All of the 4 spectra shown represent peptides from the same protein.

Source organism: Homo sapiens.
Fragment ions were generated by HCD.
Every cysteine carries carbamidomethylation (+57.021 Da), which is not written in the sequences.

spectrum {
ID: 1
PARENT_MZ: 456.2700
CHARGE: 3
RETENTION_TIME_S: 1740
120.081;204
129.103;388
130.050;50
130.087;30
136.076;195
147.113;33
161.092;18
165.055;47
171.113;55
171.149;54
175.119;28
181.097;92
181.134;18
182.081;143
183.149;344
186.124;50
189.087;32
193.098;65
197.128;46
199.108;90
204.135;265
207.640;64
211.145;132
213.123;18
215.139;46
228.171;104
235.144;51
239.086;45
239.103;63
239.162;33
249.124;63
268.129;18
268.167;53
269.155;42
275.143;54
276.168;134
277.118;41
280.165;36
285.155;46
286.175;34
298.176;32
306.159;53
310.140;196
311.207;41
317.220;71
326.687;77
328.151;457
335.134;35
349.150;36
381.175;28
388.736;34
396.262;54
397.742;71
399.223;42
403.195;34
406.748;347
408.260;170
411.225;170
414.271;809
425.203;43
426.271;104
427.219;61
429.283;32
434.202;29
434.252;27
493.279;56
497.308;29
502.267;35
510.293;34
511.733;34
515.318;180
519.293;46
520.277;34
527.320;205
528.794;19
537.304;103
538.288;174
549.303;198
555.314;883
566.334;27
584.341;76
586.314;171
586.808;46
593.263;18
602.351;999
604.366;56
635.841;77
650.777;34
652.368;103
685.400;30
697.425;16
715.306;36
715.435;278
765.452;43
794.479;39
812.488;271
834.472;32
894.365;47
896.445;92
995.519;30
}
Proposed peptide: KVPTEPLSTPLGK
P(correct): 99%
Other possibilities: -
Matched peaks: y1-H2O = 129.103, y1-NH3 = 130.087, y1 = 147.113, int. ST-CO = 161.092, int. LG = 171.113, int. PT-H2O = 181.097, y2-H2O = 186.124, int. ST = 189.087, int. VP = 197.128, int. PT = 199.108, y2 = 204.135, y4²⁺ = 207.640, b2-NH3 = 211.145, b2 = 228.171, int. PLG = 268.167, b5-H2O²⁺ = 269.155, int. VPT-H2O = 280.165, int. VPT = 298.176, int. PTE-H2O = 310.140, y3 = 317.220, b6²⁺ = 326.687, int. PTE = 328.151, y4-H2O = 396.262, y8-H2O²⁺ = 397.742, int. PLST = 399.223, y8²⁺ = 406.748, b4-H2O = 408.260, y4 = 414.271, int. PTEP = 425.203, b4 = 426.271, int. VPTE = 427.219, y5-H2O = 497.308, y5 = 515.318, a5 = 527.320, b5-H2O = 537.304, b5-NH3 = 538.288, b5 = 555.314, y6-H2O = 584.341, y6 = 602.351, b6 = 652.368, y7-H2O = 697.425, y7 = 715.435, b7 = 765.452, y8-H2O = 794.479, y8 = 812.488, b8-H2O = 834.472

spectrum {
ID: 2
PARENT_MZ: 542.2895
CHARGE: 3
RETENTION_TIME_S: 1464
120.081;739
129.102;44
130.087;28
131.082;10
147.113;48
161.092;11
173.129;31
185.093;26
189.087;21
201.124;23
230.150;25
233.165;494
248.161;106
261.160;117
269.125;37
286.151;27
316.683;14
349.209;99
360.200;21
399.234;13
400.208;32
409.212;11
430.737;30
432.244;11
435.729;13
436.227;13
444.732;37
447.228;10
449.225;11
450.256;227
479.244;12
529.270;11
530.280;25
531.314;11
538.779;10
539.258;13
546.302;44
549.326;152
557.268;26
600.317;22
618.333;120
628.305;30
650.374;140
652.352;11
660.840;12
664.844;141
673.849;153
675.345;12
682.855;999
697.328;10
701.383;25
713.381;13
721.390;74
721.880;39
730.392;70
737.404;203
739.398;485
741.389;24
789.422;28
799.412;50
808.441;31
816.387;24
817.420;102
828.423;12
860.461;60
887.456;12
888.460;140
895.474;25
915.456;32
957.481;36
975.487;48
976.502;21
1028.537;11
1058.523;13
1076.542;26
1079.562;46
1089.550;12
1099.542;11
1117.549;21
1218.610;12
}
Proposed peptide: FLERPSSASTVTTTK
P(correct): 99%
Other possibilities: -
Matched peaks: imm(F) = 120.081, y1-H2O = 129.102, y1-NH3 = 130.087, y1 = 147.113, int. ST-CO = 161.092, int. TV-CO = 173.129, int. PS = 185.093, int. ST = 189.087, int. TV = 201.124, y2-H2O = 230.150, a2 = 233.165, y2 = 248.161, b2 = 261.160, int. ER = 286.151, y6-H2O²⁺ = 316.683, y3 = 349.209, y7-H2O²⁺ = 360.200, int. LER = 399.234, b7-H2O²⁺ = 400.208, b7²⁺ = 409.212, y4-H2O = 432.244, b8-H2O²⁺ = 435.729, b8-H2O²⁺ M+1 = 436.227, b8²⁺ = 444.732, y4 = 450.256, b9-H2O²⁺ = 479.244, y5-H2O = 531.314, b10²⁺ = 538.779, b4 = 546.302, y5 = 549.326, y12²⁺ = 618.333, y6 = 650.374, y13-H2O²⁺ = 673.849, y13²⁺ = 682.855, b6 = 730.392, y7 = 737.404, y14²⁺ = 739.398, a7 = 789.422, b7-H2O = 799.412, y8 = 808.441, b7 = 817.420, a8 = 860.461, b8 = 888.460, y9 = 895.474, b9-H2O = 957.481, b9 = 975.487, b10-H2O = 1058.523, b10 = 1076.542, y11 = 1079.562

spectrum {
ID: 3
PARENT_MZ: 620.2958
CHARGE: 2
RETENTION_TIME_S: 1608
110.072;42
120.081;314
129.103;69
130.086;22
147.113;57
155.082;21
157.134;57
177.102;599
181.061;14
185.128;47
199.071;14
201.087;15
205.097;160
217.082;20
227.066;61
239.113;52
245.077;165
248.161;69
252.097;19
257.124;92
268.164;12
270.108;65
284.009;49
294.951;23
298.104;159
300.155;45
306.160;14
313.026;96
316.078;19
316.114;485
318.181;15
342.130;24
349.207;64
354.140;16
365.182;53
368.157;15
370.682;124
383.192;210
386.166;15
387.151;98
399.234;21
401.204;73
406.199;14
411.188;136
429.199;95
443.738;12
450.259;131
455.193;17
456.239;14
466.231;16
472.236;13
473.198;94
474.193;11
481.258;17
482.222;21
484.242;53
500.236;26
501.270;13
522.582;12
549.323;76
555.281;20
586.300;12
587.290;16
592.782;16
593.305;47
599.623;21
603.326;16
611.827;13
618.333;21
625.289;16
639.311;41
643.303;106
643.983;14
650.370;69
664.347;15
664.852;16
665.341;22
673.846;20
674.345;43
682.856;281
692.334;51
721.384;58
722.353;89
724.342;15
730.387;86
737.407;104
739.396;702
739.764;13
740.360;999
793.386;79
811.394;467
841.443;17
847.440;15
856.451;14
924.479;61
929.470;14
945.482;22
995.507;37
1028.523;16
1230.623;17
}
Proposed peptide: EDAIAPGISEHT
P(correct): 99%
Other possibilities: -
Matched peaks: imm(H) = 110.072, int. PG = 155.082, int. AI-CO = 157.134, int. AI = 185.128, a2 = 217.082, b2-H2O = 227.066, y2-H2O = 239.113, b2 = 245.077, y2 = 257.124, int. PGI = 268.164, b3-H2O = 298.104, int. DAI = 300.155, b3 = 316.114, int. SEH = 354.140, y3-H2O = 368.157, y7²⁺ = 370.682, y3 = 386.166, a4 = 401.204, y8²⁺ = 406.199, b4-H2O = 411.188, b4 = 429.199, y4-H2O = 455.193, y4 = 473.198, b5-H2O = 482.222, int. PGISE = 484.242, b5 = 500.236, y6-H2O = 625.289, y6 = 643.303, y7-H2O = 722.353, y7 = 740.360, y8-H2O = 793.386, y8 = 811.394, y9 = 924.479, y10 = 995.507

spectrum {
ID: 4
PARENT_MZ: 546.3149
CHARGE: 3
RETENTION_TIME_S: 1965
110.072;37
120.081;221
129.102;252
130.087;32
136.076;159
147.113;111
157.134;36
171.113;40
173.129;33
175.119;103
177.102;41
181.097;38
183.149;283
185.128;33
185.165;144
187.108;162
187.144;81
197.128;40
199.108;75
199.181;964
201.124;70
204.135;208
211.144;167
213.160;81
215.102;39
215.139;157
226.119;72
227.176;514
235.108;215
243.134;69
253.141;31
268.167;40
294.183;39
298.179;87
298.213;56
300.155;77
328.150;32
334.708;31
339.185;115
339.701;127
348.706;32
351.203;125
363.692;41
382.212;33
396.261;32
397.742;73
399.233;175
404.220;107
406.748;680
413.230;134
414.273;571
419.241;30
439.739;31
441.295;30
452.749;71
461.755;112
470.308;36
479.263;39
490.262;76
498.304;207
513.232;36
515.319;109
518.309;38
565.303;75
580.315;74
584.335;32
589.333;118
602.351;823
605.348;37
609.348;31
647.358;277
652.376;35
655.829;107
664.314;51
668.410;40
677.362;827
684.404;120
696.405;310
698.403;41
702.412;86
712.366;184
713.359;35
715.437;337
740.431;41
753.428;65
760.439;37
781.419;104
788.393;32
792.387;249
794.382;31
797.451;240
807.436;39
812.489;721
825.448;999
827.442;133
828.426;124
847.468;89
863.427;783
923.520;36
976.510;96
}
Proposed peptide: (+42.01)-EVKVPTEPLSTPLGK
P(correct): 90%
Other possibilities: -
Matched peaks: y1-H2O = 129.102, y1-NH3 = 130.087, y1 = 147.113, y2-NH3 = 187.108, y2 = 204.135, a2 = 243.134, int. PLG = 268.167, b5²⁺ = 298.179, int. PTE = 328.150, b6-H2O²⁺ = 339.701, b6²⁺ = 348.706, y4-H2O = 396.261, y8-H2O²⁺ = 397.742, b7-H2O²⁺ = 404.220, y8²⁺ = 406.748, y4 = 414.273, b8-H2O²⁺ = 452.749, b8²⁺ = 461.755, y5 = 515.319, y6-H2O = 584.335, y6 = 602.351, b6 = 696.405, y7-NH3 = 698.403, y7 = 715.437, b7-H2O = 807.436, y8 = 812.489, b7 = 825.448, y9-H2O = 923.520

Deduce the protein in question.
V-set and immunoglobulin domain-containing protein 2 (VSIG2, Q96IQ7).

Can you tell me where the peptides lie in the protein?
EVKVPTEPLSTPLGK (25-39), KVPTEPLSTPLGK (27-39), EDAIAPGISEHT (285-296), FLERPSSASTVTTTK (306-320).

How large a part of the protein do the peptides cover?
The sequence coverage is 42 of 327 residues, equal to 13%.